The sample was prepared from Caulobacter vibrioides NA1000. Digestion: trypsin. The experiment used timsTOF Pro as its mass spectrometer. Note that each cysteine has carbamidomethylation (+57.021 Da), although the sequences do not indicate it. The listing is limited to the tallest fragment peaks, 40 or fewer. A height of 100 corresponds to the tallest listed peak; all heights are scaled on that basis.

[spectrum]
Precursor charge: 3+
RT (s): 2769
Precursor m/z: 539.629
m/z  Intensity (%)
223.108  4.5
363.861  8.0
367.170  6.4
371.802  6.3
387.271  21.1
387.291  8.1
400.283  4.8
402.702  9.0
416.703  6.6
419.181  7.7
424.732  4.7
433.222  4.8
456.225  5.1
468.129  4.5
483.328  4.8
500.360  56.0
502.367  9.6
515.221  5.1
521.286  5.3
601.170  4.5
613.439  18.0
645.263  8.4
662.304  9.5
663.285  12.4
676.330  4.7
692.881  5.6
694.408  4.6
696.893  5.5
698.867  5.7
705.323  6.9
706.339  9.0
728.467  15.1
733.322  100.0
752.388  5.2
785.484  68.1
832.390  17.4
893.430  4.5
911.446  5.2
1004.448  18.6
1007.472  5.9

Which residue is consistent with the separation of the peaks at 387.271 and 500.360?
Observed 113.089, residue mass 113.084, matched to leucine or isoleucine (L/I).

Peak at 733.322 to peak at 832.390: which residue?
The interval measures 99.068 and matches valine (V), residue mass 99.068.

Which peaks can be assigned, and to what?
y3 387.271
y4 500.360
y5 613.439
y6 728.467
y7 785.484
y12(2+) 694.408
b4 515.221
b6 733.322
b6(2+) 367.170
b7 832.390
b7(2+) 416.703
b9 1004.448
y4-17 483.328
b5-17 645.263
internal-REF 433.222

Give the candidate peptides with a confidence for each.
NDREFAVGDILVLR (confidence 99%)

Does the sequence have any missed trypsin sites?
n = 1; after R3.

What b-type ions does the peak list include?
b4, b6, b7 and b9.

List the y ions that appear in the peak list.
y3, y4, y5, y6, y7 and y12.

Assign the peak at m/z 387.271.
At m/z 387.271 the ion is y3, which denotes the last 3 residues (VLR), charge 1+.